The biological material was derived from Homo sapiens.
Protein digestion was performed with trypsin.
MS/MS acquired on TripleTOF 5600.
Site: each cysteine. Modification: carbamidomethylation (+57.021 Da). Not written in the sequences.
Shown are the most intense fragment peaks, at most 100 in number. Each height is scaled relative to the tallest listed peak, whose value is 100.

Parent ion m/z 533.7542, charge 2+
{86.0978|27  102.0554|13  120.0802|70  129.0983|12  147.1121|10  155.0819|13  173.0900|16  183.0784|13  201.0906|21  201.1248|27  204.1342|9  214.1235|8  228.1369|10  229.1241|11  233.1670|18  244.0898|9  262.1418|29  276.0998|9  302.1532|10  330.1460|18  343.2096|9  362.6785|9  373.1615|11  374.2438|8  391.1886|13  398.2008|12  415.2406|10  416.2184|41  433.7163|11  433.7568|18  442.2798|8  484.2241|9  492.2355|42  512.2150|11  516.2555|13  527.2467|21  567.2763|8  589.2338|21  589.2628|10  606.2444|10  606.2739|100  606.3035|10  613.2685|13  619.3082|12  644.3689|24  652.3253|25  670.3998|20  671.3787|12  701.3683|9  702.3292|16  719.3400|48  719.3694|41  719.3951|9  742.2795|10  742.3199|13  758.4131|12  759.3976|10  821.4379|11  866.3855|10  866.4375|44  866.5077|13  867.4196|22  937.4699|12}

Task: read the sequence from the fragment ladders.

The neutral mass calculated from the precursor m/z 533.7542 and charge 2+ is 1065.494 Da.

y series, read from the C-terminus, beginning at water plus a proton (19.018):
y1 147.1121: +128.0943 = K
y2 262.1418: +115.0297 = D
y3 391.1886: +129.0468 = E
y4 492.2355: +101.0469 = T
y5 606.2739: +114.0384 = N
y6 719.3694: +113.0955 = L/I
y7 866.4375: +147.0681 = F
y8 937.4699: +71.0324 = A
Remainder from the last y ion to MH+: 129.03 = E

The peptide assignment is EAFLNTEDK, for which the calculated mass is 1065.498 Da. The masses do not tell L from I, so that choice is not read from the ladders.

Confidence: firm
Annotation: Imm-L/I at 86.0978 | a1 at 102.0554 | Imm-F at 120.0802 | y1 at 147.1121 | a2 at 173.0900 | b2-18 at 183.0784 | b2 at 201.0906 | internal LN at 228.1369 | y2 at 262.1418 | b3-18 at 330.1460 | y3 at 391.1886 | y7(2+) at 433.7163 | y4 at 492.2355 | y5-17 at 589.2628 | y5 at 606.2739 | y6-17 at 702.3292 | y6 at 719.3694 | y7 at 866.4375 | y8 at 937.4699